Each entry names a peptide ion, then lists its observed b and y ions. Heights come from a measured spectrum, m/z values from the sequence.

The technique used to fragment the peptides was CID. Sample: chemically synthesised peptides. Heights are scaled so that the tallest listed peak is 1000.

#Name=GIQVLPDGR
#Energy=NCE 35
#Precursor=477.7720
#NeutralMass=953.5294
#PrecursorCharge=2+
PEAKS
'171.113','44' b2
'175.119','92' y1
'232.140','33' y2
'279.156','3' y5²⁺
'299.171','268' b3
'347.167','62' y3
'392.719','544' y7²⁺
'398.240','263' b4
'444.220','1000' y4
'449.261','78' y8²⁺
'511.324','815' b5
'557.304','368' y5
'608.377','27' b6
'656.373','375' y6
'723.404','12' b7
'780.425','131' b8
'784.431','66' y7
'897.515','1' y8

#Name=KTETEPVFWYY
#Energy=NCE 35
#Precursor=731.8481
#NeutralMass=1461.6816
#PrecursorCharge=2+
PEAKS
'230.150','3' b2
'295.145','2' b5²⁺
'343.671','2' b6²⁺
'345.145','476' y2
'359.193','14' b3
'393.206','1' b7²⁺
'460.240','44' b4
'466.740','5' b8²⁺
'531.224','181' y3
'559.779','202' b9²⁺
'589.283','440' b5
'641.311','1000' b10²⁺
'678.292','159' y4
'686.336','17' b6
'777.361','5' y5
'785.404','298' b7
'874.413','404' y6
'932.472','486' b8
'1003.456','24' y7
'1104.504','10' y8
'1118.552','854' b9
'1233.546','5' y9
'1281.615','97' b10
'1334.594','1' y10

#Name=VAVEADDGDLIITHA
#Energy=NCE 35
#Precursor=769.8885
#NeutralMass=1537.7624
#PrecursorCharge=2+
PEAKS
'227.114','84' y2
'270.181','72' b3
'328.162','238' y3
'399.224','132' b4
'420.235','12' y8²⁺
'441.246','982' y4
'470.261','201' b5
'535.262','13' y10²⁺
'554.330','502' y5
'585.288','256' b6
'635.302','153' y12²⁺
'667.414','398' y6
'684.836','900' y13²⁺
'700.315','283' b7
'720.354','263' y14²⁺
'725.365','1000' b14²⁺
'757.336','106' b8
'782.441','102' y7
'839.462','455' y8
'872.363','204' b9
'954.489','400' y9
'985.447','328' b10
'1069.516','828' y10
'1098.531','822' b11
'1140.553','933' y11
'1211.615','185' b12
'1269.596','577' y12
'1312.663','49' b13
'1368.664','106' y13
'1439.701','16' y14
'1449.722','7' b14

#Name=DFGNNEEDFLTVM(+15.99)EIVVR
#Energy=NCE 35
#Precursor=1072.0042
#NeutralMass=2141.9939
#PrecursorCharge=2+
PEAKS
'320.124','2' b3
'373.256','116' y3
'434.167','21' b4
'486.340','94' y4
'538.313','1' y9²⁺
'548.210','22' b5
'615.382','107' y5
'669.360','13' y11²⁺
'677.253','60' b6
'762.418','590' y6
'798.403','21' y13²⁺
'806.295','85' b7
'855.424','22' y14²⁺
'861.486','383' y7
'912.446','39' y15²⁺
'921.322','112' b8
'940.957','97' y16²⁺
'962.534','1000' y8
'1014.491','67' y17²⁺
'1068.391','1' b9
'1075.618','28' y9
'1181.475','284' b10
'1222.686','206' y10
'1282.522','143' b11
'1337.713','247' y11
'1381.591','114' b12
'1466.756','190' y12
'1528.626','30' b13
'1595.799','48' y13
'1657.669','30' b14
'1709.841','31' y14
'1770.753','91' b15
'1823.884','6' y15
'1869.821','43' b16
'1880.906','6' y16
'1968.890','71' b17

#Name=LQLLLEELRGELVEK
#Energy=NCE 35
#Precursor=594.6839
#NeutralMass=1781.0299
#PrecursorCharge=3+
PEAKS
'242.150','830' b2
'244.658','7' y4²⁺
'276.155','14' y2
'337.690','12' y6²⁺
'355.234','350' b3
'375.224','7' y3
'415.740','30' y7²⁺
'468.318','110' b4
'488.308','34' y4
'536.803','79' y9²⁺
'554.840','42' b9²⁺
'581.402','55' b5
'583.351','357' b10²⁺
'674.372','43' y6
'704.414','1' b12²⁺
'710.445','24' b6
'714.409','1000' y12²⁺
'753.948','12' b13²⁺
'770.951','93' y13²⁺
'818.469','11' b14²⁺
'830.473','3' y7
'834.980','500' y14²⁺
'839.487','30' b7
'943.557','10' y8
'952.571','7' b8
'1072.600','3' y9
'1108.672','2' b9
'1165.694','3' b10
'1201.642','1' y10
'1294.737','2' b11
'1314.726','1' y11
'1407.821','1' b12
'1506.889','1' b13
'1540.895','1' y13

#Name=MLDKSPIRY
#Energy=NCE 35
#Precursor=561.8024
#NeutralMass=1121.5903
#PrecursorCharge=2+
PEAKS
'182.081','121' y1
'245.132','106' b2
'318.179','61' y5²⁺
'336.673','7' b6²⁺
'338.182','50' y2
'360.159','222' b3
'382.227','145' y6²⁺
'439.740','384' y7²⁺
'451.266','8' y3
'471.265','381' b8²⁺
'488.254','171' b4
'496.282','192' y8²⁺
'548.319','747' y4
'575.286','183' b5
'635.351','1000' y5
'672.339','9' b6
'763.446','306' y6
'785.423','31' b7
'878.473','389' y7
'941.524','213' b8
'991.557','49' y8

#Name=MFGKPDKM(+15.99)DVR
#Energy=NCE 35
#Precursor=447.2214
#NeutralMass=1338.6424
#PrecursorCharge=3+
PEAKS
'175.119','440' y1
'195.111','37' y3²⁺
'268.628','16' y4²⁺
'274.187','558' y2
'279.116','291' b2
'281.146','5' b5²⁺
'332.676','47' y5²⁺
'336.138','20' b3
'338.660','63' b6²⁺
'390.189','27' y6²⁺
'402.707','11' b7²⁺
'438.716','738' y7²⁺
'464.233','24' b4
'476.225','7' b8²⁺
'502.763','32' y8²⁺
'531.274','1000' y9²⁺
'533.738','587' b9²⁺
'536.250','60' y4
'561.285','20' b5
'583.273','37' b10²⁺
'604.808','907' y10²⁺
'664.345','8' y5
'676.312','33' b6
'779.372','3' y6
'804.407','18' b7
'876.424','12' y7